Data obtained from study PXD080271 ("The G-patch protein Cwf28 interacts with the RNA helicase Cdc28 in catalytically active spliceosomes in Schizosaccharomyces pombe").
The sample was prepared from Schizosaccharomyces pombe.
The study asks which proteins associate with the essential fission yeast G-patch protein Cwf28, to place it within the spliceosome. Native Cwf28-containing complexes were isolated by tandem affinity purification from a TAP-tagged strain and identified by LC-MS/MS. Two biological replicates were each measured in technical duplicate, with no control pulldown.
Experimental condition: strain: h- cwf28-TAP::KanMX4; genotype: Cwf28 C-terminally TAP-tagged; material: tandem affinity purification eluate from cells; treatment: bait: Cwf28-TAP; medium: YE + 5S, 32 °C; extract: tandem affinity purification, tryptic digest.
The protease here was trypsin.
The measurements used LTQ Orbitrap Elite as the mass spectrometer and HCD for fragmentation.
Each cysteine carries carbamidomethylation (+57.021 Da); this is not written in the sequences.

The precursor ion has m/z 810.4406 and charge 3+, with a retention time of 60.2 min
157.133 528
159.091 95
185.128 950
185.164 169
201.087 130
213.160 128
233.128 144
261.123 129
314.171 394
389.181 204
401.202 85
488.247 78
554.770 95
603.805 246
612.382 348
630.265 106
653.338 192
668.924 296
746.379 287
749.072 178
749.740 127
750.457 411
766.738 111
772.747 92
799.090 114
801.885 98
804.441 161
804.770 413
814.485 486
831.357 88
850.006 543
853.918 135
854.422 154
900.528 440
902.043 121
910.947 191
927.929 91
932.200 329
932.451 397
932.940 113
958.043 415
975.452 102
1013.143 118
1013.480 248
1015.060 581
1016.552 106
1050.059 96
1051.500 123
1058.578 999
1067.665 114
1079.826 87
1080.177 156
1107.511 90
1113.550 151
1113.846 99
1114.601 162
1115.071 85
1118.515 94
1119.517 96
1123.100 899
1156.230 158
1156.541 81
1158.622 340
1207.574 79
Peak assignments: 1067.665: y9+, 612.382: y10++, 668.924: y11++, 750.457: y12++, 814.485: y13++, 850.006: y14++, 900.528: y15++, 958.043: y16++, 1015.060: y17++, 1058.578: y18++, 1123.100: y19++, 749.072: y19+++, 1158.622: y20++, 772.747: y20+++, 185.128: b2+, 314.171: b3+, 401.202: b4+, 1050.059: y18-NH3++, 157.133: a2+, 804.441: precursor-H2O+++, 804.770: precursor-NH3+++, 185.164: int. VI-CO, 201.087: int. AE, 213.160: int. VI
Putative peptide: LAESNDTAQYIRPLQQVILTR
Match confidence: 0.99
Modifications: none
Molecular formula: C106H177N31O34
Precursor error: -3.1 ppm
Bond coverage: 12 of 20
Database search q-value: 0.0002